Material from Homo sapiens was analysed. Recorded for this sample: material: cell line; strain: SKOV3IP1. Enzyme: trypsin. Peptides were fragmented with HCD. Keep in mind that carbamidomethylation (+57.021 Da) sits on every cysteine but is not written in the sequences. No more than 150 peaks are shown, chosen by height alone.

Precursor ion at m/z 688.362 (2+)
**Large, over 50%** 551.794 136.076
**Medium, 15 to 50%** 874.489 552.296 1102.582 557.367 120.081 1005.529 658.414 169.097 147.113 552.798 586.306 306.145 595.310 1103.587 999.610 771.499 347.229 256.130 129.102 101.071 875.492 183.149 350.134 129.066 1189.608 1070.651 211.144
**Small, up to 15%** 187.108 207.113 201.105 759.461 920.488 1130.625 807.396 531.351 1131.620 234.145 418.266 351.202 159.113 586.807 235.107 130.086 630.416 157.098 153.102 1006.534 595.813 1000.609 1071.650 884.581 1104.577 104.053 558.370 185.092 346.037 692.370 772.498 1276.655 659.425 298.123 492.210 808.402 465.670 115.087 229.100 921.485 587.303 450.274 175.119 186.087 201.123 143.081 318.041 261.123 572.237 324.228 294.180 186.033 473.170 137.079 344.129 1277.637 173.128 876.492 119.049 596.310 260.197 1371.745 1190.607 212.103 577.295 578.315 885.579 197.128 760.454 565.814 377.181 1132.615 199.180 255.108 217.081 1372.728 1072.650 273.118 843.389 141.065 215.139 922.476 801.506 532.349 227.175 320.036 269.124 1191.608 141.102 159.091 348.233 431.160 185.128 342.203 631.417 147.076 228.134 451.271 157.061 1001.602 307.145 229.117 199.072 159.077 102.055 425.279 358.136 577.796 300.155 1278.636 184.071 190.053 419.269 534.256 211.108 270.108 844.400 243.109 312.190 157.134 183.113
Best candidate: VSSPMDEVLASLK
Confidence: confident
PTMs: none
Elemental formula: C59H102N14O21S
Theoretical neutral mass: 1374.7065 Da
Matched intensity: 44%
Backbone bonds with an ion: 12 of 12
Source protein: Junction-mediating and -regulatory protein (JMY, Q8N9B5)
Protein positions: 887-899
Observed mass: 1374.709 Da
Marked peaks: 102.055 (E immonium); 104.053 (M immonium); 129.102 (y(1)-H2O); 130.086 (y(1)-NH3); 147.113 (y(1)); 159.113 (a(2)); 169.097 (b(2)-H2O); 187.108 (b(2)); 256.130 (b(3)-H2O); 260.197 (y(2)); 342.203 (internal EVL); 344.129 (internal PMD); 347.229 (y(3)); 348.233 (y(3) isotope); 418.266 (y(4)); 419.269 (y(4) isotope); 431.160 (internal SPMD); 473.170 (internal PMDE); 531.351 (y(5)); 551.794 (y(10)++); 552.296 (y(10)++ isotope); 552.798 (y(10)++ 2nd isotope); 572.237 (internal PMDEV); 586.306 (y(11)-H2O++); 586.807 (y(11)-H2O++ isotope); 587.303 (y(11)-H2O++ 2nd isotope); 595.310 (y(11)++); 595.813 (y(11)++ isotope); 596.310 (y(11)++ 2nd isotope); 630.416 (y(6)); 631.417 (y(6) isotope); 759.461 (y(7)); 874.489 (y(8)); 875.492 (y(8) isotope); 876.492 (y(8) 2nd isotope); 1005.529 (y(9)); 1006.534 (y(9) isotope); 1102.582 (y(10)); 1103.587 (y(10) isotope); 1189.608 (y(11)); 1190.607 (y(11) isotope); 1191.608 (y(11) 2nd isotope); 1276.655 (y(12))